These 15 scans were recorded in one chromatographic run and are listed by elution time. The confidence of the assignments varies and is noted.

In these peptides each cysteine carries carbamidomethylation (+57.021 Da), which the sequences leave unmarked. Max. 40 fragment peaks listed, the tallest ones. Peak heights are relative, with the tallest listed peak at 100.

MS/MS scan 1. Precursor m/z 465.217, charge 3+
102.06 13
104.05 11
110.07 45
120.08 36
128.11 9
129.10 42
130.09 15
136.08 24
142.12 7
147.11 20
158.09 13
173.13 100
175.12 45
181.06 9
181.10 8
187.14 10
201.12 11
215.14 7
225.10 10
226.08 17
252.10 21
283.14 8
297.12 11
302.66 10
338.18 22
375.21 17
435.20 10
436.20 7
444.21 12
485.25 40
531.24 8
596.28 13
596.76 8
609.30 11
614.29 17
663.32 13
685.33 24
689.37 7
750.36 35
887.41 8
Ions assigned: 175.12 (y1+ +R), 436.20 (y3+ +TC), 663.32 (y5+ +NL), 750.36 (y6+ +S), 887.41 (y7+ +H), 444.21 (y7++), 531.24 (y9++ +SS), 596.76 (y10++ +M), 201.12 (b2+ +SI), 158.09 (y1-NH3+), 435.20 (y7-H2O++), 173.13 (a2+), 187.14 (internal LT-CO), 215.14 (internal LT), 225.10 (internal SH), 104.05 (immonium M), 110.07 (immonium H)
Proposed sequence: SIMSSHSNLTCR isolated at M+1 (confidence 99%)
Theoretical neutral mass: 1391.6286 Da; Cleavages seen: 7 of 11; Measured neutral mass: 1392.629 Da (M+1 peak)

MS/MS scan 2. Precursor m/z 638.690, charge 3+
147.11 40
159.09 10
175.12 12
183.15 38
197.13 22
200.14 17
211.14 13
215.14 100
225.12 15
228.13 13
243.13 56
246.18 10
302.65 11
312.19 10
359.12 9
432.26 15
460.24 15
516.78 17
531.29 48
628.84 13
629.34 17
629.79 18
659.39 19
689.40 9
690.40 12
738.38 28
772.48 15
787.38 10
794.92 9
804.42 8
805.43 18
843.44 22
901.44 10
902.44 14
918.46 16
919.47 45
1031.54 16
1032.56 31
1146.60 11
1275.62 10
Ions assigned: 175.12 (y1+ +R), 531.29 (y5+), 659.39 (y6+ +K), 772.48 (y7+ +I), 1146.60 (y10+ +DCV), 1275.62 (y11+ +E), 738.38 (y13++ +TV), 794.92 (y14++ +L), 843.44 (y15++ +P), 211.14 (b2-NH3+), 312.19 (internal PLT)
Proposed sequence: KVPLTVEDCVIKPGTTR isolated at M+1 (confidence 98%)
Theoretical neutral mass: 1912.0452 Da; Cleavages seen: 9 of 16; Measured neutral mass: 1913.048 Da (M+1 peak)

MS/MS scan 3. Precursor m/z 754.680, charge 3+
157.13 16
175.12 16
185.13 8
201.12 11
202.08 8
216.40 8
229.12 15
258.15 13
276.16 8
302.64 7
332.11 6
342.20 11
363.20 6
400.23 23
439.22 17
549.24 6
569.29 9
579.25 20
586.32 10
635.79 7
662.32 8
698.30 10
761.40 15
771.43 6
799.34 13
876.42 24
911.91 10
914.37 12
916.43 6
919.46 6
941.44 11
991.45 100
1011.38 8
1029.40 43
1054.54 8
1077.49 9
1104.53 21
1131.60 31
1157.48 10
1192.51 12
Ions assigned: 276.16 (y2+ +EK), 439.22 (y3+ +Y), 698.30 (y6+ +SGD), 799.34 (y7+ +T), 914.37 (y8+ +D), 1029.40 (y9+ +D), 1157.48 (y10+ +K), 579.25 (y10++), 635.79 (y11++ +I), 549.24 (b4+), 662.32 (b5+ +L), 761.40 (b6+ +V), 876.42 (b7+ +D), 991.45 (b8+ +D), 1104.53 (b9+ +I), 911.91 (b16++), 258.15 (y2-H2O+), 1011.38 (y9-H2O+), 201.12 (internal DL-CO), 229.12 (internal DL), 332.11 (internal DDT)
Proposed sequence: YNRDLVDDIKDDTSGDYEK isolated at M+1 (confidence 99%)
Theoretical neutral mass: 2260.0131 Da; Cleavages seen: 12 of 18; Measured neutral mass: 2261.018 Da (M+1 peak)

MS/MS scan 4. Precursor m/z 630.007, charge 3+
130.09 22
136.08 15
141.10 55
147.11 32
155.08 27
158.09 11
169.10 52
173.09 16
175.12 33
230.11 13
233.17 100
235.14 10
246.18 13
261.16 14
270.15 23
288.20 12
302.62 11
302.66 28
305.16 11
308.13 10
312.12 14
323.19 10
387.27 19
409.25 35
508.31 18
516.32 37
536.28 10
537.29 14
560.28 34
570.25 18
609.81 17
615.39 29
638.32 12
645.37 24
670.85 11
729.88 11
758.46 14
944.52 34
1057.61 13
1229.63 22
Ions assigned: 147.11 (y1+ +K), 246.18 (y2+ +V), 409.25 (y3+ +Y), 508.31 (y4+ +V), 645.37 (y5+ +H), 323.19 (y5++), 758.46 (y6+ +L), 944.52 (y8+ +GE), 1057.61 (y9+ +L), 1229.63 (y11+ +GD), 729.88 (y13++ +TQ), 261.16 (b2+ +FL), 130.09 (y1-NH3+), 670.85 (y12-NH3++), 233.17 (a2+), 141.10 (internal PA-CO), 155.08 (internal AT-H2O), 169.10 (internal PA), 173.09 (internal AT), 230.11 (internal TQ), 270.15 (internal PAT), 570.25 (internal PATQGD), 136.08 (immonium Y)
Proposed sequence: FLPATQGDLGELHVYVK isolated at M+1 (confidence 99%)
Theoretical neutral mass: 1885.9938 Da; Cleavages seen: 11 of 16; Measured neutral mass: 1886.999 Da (M+1 peak)

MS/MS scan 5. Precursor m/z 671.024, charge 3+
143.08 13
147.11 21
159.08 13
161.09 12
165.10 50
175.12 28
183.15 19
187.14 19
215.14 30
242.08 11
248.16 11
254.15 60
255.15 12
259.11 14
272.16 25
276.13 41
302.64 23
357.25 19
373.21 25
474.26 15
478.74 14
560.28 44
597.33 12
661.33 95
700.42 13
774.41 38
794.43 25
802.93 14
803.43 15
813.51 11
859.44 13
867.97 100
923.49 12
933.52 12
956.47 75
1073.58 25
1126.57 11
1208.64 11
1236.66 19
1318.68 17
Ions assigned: 175.12 (y1+ +R), 560.28 (y5+), 661.33 (y6+ +T), 774.41 (y7+ +I), 1318.68 (y12+), 794.43 (y14++ +LR), 867.97 (y15++ +F), 276.13 (b2+ +FQ), 1236.66 (b10+), 923.49 (y16-NH3++), 259.11 (b2-NH3+), 159.08 (internal TG), 187.14 (internal IT-CO), 215.14 (internal IT), 254.15 (internal ITG-H2O), 272.16 (internal ITG)
Proposed sequence: FQFLRPINGYITGEQAR isolated at M+1 (confidence 99%)
Theoretical neutral mass: 2009.0483 Da; Cleavages seen: 7 of 16; Measured neutral mass: 2010.050 Da (M+1 peak)

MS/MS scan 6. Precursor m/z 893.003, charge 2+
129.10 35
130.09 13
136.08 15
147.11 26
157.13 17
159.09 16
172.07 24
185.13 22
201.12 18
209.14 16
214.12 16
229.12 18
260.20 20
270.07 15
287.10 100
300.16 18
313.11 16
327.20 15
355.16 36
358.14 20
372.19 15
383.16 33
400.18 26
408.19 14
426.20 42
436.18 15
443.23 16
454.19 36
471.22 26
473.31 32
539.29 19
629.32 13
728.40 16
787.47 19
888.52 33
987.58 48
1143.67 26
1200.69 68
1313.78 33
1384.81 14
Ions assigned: 147.11 (y1+ +K), 260.20 (y2+ +I), 473.31 (y4+ +NV), 787.47 (y7+ +SNI), 888.52 (y8+ +T), 987.58 (y9+ +V), 1143.67 (y11+ +GV), 1200.69 (y12+ +G), 1313.78 (y13+ +L), 1384.81 (y14+ +A), 172.07 (b2+ +GN), 287.10 (b3+ +D), 400.18 (b4+ +L), 471.22 (b5+ +A), 129.10 (y1-H2O+), 130.09 (y1-NH3+), 270.07 (b3-NH3+), 383.16 (b4-NH3+), 454.19 (b5-NH3+), 372.19 (a4+), 443.23 (a5+), 157.13 (internal LA-CO), 185.13 (internal LA), 201.12 (internal VT), 214.12 (internal NV), 229.12 (internal DL), 300.16 (internal DLA), 327.20 (internal INV)
Proposed sequence: GNDLALGGVVTSNINVIK isolated at M+1 (confidence 99%)
Theoretical neutral mass: 1782.9840 Da; Cleavages seen: 12 of 17; Measured neutral mass: 1783.991 Da (M+1 peak)

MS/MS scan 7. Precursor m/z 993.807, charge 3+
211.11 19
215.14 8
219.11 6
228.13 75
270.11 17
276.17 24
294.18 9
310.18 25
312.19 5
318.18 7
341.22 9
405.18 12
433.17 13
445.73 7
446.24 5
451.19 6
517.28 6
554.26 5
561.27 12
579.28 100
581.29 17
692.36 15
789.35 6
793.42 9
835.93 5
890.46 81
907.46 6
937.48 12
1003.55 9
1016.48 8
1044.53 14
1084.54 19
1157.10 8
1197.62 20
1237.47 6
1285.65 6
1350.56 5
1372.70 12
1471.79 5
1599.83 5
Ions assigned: 310.18 (y2+ +YK), 579.28 (y5+ +PGD), 692.36 (y6+ +L), 793.42 (y7+ +T), 890.46 (y8+ +P), 445.73 (y8++), 1003.55 (y9+ +I), 228.13 (b2+ +VQ), 341.22 (b3+ +I), 1016.48 (b8+), 789.35 (b13++), 561.27 (y5-H2O+), 211.11 (b2-NH3+), 215.14 (internal IT), 270.11 (internal PDG), 294.18 (internal IPT-H2O), 312.19 (internal IPT), 433.17 (internal PDGY), 581.29 (internal PTLPGD)
Proposed sequence: VQITCEERPDGYEFSYIPTLPGDYK isolated at M+2 (confidence 90%)
Theoretical neutral mass: 2976.3851 Da; Cleavages seen: 10 of 24; Measured neutral mass: 2978.399 Da (M+2 peak)

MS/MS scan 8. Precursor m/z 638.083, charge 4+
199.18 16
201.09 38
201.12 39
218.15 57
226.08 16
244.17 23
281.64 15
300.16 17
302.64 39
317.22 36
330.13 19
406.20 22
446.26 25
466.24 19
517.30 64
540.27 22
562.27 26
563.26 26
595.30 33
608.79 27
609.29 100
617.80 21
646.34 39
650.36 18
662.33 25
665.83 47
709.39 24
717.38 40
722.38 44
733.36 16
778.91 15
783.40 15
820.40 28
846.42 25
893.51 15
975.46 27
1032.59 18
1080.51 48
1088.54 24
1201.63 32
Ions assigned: 218.15 (y2+ +AK), 317.22 (y3+ +V), 446.26 (y4+ +E), 517.30 (y5+ +A), 646.34 (y6+ +E), 717.38 (y7+ +A), 846.42 (y8+ +E), 975.46 (y9+ +E), 1088.54 (y10+ +L), 1201.63 (y11+ +L), 617.80 (b11++), 201.12 (y2-NH3+), 226.08 (b2-NH3+), 562.27 (b5-H2O+), 563.26 (b5-NH3+), 281.64 (b5-H2O++), 662.33 (b6-NH3+), 733.36 (b7-NH3+), 820.40 (b8-NH3+), 1080.51 (b10-NH3+), 540.27 (b10-H2O++), 608.79 (b11-H2O++), 609.29 (b11-NH3++), 665.83 (b12-NH3++), 722.38 (b13-NH3++), 778.91 (b14-NH3++), 201.09 (internal EA), 300.16 (internal AEV), 330.13 (internal EEA)
Proposed sequence: QNVTHVASPYHILLEEAEAEVAK isolated at M+1 (confidence 99%)
Theoretical neutral mass: 2547.2969 Da; Cleavages seen: 11 of 22; Measured neutral mass: 2548.303 Da (M+1 peak)

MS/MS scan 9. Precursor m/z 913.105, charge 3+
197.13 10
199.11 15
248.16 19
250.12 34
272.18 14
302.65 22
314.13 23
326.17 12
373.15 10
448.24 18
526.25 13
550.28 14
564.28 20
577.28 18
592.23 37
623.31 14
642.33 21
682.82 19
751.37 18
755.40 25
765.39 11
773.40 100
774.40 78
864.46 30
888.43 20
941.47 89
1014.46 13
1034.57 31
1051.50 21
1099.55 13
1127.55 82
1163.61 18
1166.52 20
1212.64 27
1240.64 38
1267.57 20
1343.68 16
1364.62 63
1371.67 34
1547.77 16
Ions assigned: 248.16 (y2+ +TK), 448.24 (y4+ +AE), 577.28 (y5+ +E), 773.40 (y7+ +PV), 888.43 (y8+ +D), 1051.50 (y9+ +Y), 526.25 (y9++), 1166.52 (y10+ +D), 1267.57 (y11+ +T), 1364.62 (y12+ +P), 682.82 (y12++), 642.33 (b5+), 755.40 (b6+ +I), 941.47 (b8+ +GE), 1127.55 (b9+ +W), 564.28 (b9++), 1240.64 (b10+ +I), 1371.67 (b11+ +M), 1099.55 (a9+), 1212.64 (a10+), 1343.68 (a11+), 197.13 (internal PV), 199.11 (internal PT), 314.13 (internal PTD), 326.17 (internal PVE), 373.15 (internal GEW), 592.23 (internal PTDYD)
Proposed sequence: LDRQEIGEWIMPTDYDPVEAETK isolated at M+2 (confidence 99%)
Theoretical neutral mass: 2734.2796 Da; Cleavages seen: 14 of 22; Measured neutral mass: 2736.293 Da (M+2 peak)

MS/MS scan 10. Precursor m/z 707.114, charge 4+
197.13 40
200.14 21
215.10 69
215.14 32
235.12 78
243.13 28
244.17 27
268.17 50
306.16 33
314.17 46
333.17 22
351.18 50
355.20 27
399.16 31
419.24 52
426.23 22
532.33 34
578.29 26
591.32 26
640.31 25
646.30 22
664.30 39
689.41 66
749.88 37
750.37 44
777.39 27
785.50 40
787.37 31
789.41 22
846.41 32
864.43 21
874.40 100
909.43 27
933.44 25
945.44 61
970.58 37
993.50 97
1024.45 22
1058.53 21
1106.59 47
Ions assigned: 789.41 (y8+), 993.50 (y10+ +GF), 1106.59 (y11+ +L), 351.18 (b3+ +NVH), 664.30 (b6+ +PES), 777.39 (b7+ +I), 864.43 (b8+ +S), 1024.45 (b9+ +C), 333.17 (b3-H2O+), 646.30 (b6-H2O+), 846.41 (b8-H2O+), 268.17 (internal PVA), 355.20 (internal SPVA)
Proposed sequence: NVHPESISCINSPVALLGFADDAAAKK isolated at M+1 (confidence 90%)
Theoretical neutral mass: 2823.4225 Da; Cleavages seen: 8 of 26; Measured neutral mass: 2824.427 Da (M+1 peak)

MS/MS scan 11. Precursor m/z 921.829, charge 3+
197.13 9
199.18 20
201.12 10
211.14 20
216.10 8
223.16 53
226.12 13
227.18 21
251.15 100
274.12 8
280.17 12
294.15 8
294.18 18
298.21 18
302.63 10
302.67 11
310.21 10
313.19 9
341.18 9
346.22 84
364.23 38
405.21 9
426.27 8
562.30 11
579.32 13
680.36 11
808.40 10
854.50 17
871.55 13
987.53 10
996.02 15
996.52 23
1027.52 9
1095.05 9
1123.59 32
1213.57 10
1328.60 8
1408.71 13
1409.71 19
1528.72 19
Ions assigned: 294.18 (y2+ +FK), 579.32 (y5+ +GVE), 680.36 (y6+ +T), 1027.52 (y9+ +AEF), 1213.57 (y11+ +GE), 1328.60 (y12+ +D), 1528.72 (y14+ +SI), 1095.05 (y20++), 251.15 (b2+ +HL), 364.23 (b3+ +I), 405.21 (y3-H2O+), 346.22 (b3-H2O+), 223.16 (a2+), 199.18 (internal LI-CO), 201.12 (internal VT), 211.14 (internal IP), 227.18 (internal LI), 310.21 (internal PLV)
Proposed sequence: HLIPLPLVTHISIDGEAEFTGVEFK isolated at M+1 (confidence 90%)
Theoretical neutral mass: 2761.4691 Da; Cleavages seen: 10 of 24; Measured neutral mass: 2762.465 Da (M+1 peak)

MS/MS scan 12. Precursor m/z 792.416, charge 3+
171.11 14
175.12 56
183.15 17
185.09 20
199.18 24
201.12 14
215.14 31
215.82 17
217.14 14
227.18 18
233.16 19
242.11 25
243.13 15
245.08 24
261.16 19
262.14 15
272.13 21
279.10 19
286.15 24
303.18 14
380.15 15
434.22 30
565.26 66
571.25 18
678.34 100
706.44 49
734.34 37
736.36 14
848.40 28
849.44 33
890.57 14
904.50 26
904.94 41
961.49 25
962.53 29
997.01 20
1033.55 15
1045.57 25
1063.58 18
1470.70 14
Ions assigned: 175.12 (y1+ +R), 303.18 (y2+ +Q), 434.22 (y3+ +M), 565.26 (y4+ +M), 678.34 (y5+ +L), 904.50 (y7+ +LI), 1033.55 (y8+ +E), 227.18 (b2+ +IL), 849.44 (b7+), 962.53 (b8+ +L), 1063.58 (b9+ +T), 1470.70 (b12+ +YDE), 286.15 (y2-NH3+), 1045.57 (b9-H2O+), 199.18 (a2+), 215.14 (internal LT), 243.13 (internal EL), 245.08 (internal DE), 279.10 (internal YD), 380.15 (internal TYD)
Proposed sequence: ILIHNEELTYDELILMMQR isolated at M+1 (confidence 90%)
Theoretical neutral mass: 2373.2072 Da; Cleavages seen: 11 of 18; Measured neutral mass: 2374.226 Da (M+1 peak)

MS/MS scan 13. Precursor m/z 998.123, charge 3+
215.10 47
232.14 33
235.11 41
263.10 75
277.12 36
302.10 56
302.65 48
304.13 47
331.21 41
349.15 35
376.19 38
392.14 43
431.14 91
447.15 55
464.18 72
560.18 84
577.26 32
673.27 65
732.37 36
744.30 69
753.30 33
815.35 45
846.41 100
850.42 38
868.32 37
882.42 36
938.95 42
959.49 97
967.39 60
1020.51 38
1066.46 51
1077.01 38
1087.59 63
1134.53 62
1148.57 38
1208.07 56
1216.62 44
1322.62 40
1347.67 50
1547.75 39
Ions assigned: 232.14 (y2+ +GR), 331.21 (y3+ +V), 732.37 (y7+), 846.41 (y8+ +N), 959.49 (y9+ +L), 1087.59 (y10+ +K), 1216.62 (y11+ +E), 1347.67 (y12+ +M), 1547.75 (y14+ +AE), 882.42 (y16++ +TD), 938.95 (y17++ +L), 1077.01 (y19++ +FE), 1134.53 (y20++ +D), 1208.07 (y21++ +F), 349.15 (b3+ +SNF), 464.18 (b4+ +D), 577.26 (b5+ +L), 447.15 (b4-NH3+), 235.11 (internal FD-CO), 263.10 (internal FD), 277.12 (internal FE), 376.19 (internal FDL), 392.14 (internal DFE)
Proposed sequence: SNFDLFDFELTDAEMEKLNNTGEVGR isolated at M+1 (confidence 90%)
Theoretical neutral mass: 2990.3604 Da; Cleavages seen: 16 of 25; Measured neutral mass: 2991.347 Da (M+1 peak)

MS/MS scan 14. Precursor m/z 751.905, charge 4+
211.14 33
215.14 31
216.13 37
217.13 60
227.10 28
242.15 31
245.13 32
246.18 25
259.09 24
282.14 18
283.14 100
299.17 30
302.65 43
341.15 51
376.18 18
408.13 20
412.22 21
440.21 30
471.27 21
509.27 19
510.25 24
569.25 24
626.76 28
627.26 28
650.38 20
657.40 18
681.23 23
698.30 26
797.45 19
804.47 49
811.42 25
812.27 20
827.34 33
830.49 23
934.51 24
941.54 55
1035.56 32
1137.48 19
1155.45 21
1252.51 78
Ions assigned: 657.40 (y6+), 804.47 (y7+ +F), 941.54 (y8+ +H), 471.27 (y8++), 211.14 (b2+ +IP)
Proposed sequence: IPFSDN[+0.9840]ICNHILPLITNVHFVNGLVR isolated at M+1 (confidence 20%) / IPFSDNICN[+0.9840]HILPLITNVHFVNGLVR isolated at M+1 (confidence 15%) / IPFSDNICNHILPLITN[+0.9840]VHFVNGLVR isolated at M+1 (confidence 10%) / IPFSDNICNHILPLITNVHFVNGLVR isolated at M+2 (confidence 10%)
Deamidation and a 13C precursor both add about 1 Da.
Measured neutral mass: 3003.591 Da (M+1 peak)

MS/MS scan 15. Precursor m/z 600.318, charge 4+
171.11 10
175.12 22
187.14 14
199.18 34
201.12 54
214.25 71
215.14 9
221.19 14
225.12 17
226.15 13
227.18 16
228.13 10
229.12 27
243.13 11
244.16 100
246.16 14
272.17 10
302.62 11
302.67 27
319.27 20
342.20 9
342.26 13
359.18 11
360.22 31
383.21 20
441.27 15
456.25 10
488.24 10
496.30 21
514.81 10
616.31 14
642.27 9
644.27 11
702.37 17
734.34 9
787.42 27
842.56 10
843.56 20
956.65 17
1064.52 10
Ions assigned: 244.16 (y2+ +PK), 488.24 (y4+ +ED), 702.37 (y6+ +TL), 1064.52 (y10+), 229.12 (b2+ +DL), 342.20 (b3+ +I), 456.25 (b4+ +N), 226.15 (y2-H2O+), 201.12 (a2+), 359.18 (internal INM)
Proposed sequence: DLINMLFSTALLASGFTLEDPK isolated at M+2 (confidence 90%)
Theoretical neutral mass: 2395.2345 Da; Cleavages seen: 7 of 21; Measured neutral mass: 2397.243 Da (M+2 peak)

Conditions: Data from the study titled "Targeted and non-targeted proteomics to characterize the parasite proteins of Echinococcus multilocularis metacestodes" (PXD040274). Species: Echinococcus multilocularis. Vesicle tissue lysed in 8 M urea, reduced, alkylated, short SDS-PAGE, lane cut into five slices, in-gel trypsin digestion; nanoLC C18 40-min gradient on Q Exactive, data-dependent top-10 label-free acquisition. Conditions of this sample: material: metacestode vesicle tissue; method: nanoLC C18, Q Exactive, data-dependent label-free. The protein sample was treated with trypsin for digestion. Fragment ions were generated by HCD.